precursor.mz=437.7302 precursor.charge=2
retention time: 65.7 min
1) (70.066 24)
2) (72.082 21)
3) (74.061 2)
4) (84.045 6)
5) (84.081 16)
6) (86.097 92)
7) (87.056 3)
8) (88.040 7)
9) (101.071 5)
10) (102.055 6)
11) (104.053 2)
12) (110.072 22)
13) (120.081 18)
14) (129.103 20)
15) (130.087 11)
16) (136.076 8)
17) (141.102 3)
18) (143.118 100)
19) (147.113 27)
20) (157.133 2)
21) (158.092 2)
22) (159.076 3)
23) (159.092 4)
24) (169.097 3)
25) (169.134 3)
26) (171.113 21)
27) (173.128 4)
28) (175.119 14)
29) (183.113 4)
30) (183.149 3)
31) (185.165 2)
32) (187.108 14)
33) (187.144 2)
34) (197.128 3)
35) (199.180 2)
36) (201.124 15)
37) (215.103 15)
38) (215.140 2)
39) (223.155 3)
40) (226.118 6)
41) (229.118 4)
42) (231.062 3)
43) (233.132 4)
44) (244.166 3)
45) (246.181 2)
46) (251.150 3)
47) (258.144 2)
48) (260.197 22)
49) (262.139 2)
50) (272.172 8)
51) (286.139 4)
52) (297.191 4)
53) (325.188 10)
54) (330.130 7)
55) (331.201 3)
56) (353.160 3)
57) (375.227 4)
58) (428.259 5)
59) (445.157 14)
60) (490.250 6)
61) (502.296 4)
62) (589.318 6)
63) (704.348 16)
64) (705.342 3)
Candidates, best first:
1. GLDVDDIK: 99%
Molecular formula: C37H63N9O15
Theoretical neutral mass: 873.4444 Da
Precursor error: +1.7 ppm
Share of listed intensity explained: 68%
Backbone bonds with an ion: 6 of 7
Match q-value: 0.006
From protein: RNA helicase (ddx-17, Q9XUW5)
Taxon: Caenorhabditis elegans
Precursor neutral mass: 873.446 Da
Stretches of unproven order: G1-L2
Labelled peaks:
  72.082 immonium V
  84.081 immonium K-NH3
  86.097 immonium L/I
  88.040 immonium D
  129.103 y(1)-H2O+
  130.087 y(1)-NH3+
  143.118 a(2)+
  147.113 y(1)+
  171.113 b(2)+
  187.108 internal DV-CO
  201.124 internal LD-CO
  215.103 internal DV
  229.118 internal LD
  231.062 internal DD
  258.144 a(3)+
  260.197 y(2)+
  286.139 b(3)+
  330.130 internal DVD
  375.227 y(3)+
  445.157 internal DVDD
  490.250 y(4)+
  589.318 y(5)+
  704.348 y(6)+

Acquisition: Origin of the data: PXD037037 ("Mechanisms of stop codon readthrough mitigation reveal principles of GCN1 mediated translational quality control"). Species in the dataset: Caenorhabditis elegans and Homo sapiens. The peptides result from digestion with trypsin. Data were collected with HCD fragmentation on Q Exactive HF.